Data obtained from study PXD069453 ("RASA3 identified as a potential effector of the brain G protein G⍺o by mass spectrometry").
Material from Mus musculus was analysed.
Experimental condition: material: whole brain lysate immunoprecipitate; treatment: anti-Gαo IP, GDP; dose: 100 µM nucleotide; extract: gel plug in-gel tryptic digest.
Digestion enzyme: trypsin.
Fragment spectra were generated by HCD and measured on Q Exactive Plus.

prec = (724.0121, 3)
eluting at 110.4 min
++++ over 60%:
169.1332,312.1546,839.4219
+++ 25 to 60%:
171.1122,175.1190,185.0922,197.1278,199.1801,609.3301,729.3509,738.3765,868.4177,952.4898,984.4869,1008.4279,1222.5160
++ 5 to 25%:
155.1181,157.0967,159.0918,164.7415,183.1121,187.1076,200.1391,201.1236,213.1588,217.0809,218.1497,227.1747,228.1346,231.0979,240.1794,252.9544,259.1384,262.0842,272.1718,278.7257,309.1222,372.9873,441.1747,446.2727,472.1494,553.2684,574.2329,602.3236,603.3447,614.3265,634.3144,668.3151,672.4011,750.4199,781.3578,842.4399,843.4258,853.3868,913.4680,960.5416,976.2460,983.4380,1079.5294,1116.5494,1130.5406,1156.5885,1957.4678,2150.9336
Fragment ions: y1 +R at 175.1190; y4 +VAT at 446.2727; y5 +Y at 609.3301; y6 +E at 738.3765; y7 +T at 839.4219; y10 +GFL at 1156.5885; b2 +(+26)-VA at 197.1278; b3 +D at 312.1546; b14^2 at 781.3578; y2-NH3 at 259.1384; a2 at 169.1332
Leading candidate: (+26)-VADPDHDHTGFLTEYVATR
How sure: low